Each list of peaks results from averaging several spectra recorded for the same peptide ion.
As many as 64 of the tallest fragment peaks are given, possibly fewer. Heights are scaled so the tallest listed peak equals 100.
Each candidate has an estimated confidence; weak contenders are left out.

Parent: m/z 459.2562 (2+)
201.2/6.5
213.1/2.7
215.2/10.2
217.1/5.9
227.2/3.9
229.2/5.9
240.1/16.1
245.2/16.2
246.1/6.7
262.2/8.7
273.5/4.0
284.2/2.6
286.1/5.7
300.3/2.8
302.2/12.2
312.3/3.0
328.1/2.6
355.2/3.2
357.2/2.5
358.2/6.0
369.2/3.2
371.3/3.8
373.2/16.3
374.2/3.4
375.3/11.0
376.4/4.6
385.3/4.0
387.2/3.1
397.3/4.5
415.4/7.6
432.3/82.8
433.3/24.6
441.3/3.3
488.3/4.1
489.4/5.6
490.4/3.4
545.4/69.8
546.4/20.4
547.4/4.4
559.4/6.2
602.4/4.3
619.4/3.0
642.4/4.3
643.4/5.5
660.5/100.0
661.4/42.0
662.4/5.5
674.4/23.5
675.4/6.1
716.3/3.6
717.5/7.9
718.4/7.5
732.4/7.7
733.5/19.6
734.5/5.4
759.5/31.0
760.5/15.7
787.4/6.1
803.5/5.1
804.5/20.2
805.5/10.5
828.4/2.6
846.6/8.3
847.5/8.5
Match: ASVDIGISR
ID confidence: 99%
Matched intensity: 64% | Order not shown by the fragments: S8-R9
Fragment annotation:
ion	m/z
y6	660.5
y4	432.3
y5	545.4
y6 M+1	661.4
y7	759.5
y4 M+1	433.3
y5 M+1	546.4
b4	373.2
y2-NH3	245.2
b3-H2O	240.1
y7 M+1	760.5
y3	375.3
y2	262.2
y8	846.6
y3-NH3	358.2
y6-NH3	643.4
y6-H2O	642.4
b4 M+1	374.2
b4-H2O	355.2
y8-H2O	828.4

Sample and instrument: Derived from Escherichia coli. Tandem mass spectra were obtained by HCD. Fragment tolerance: 0.5 m/z.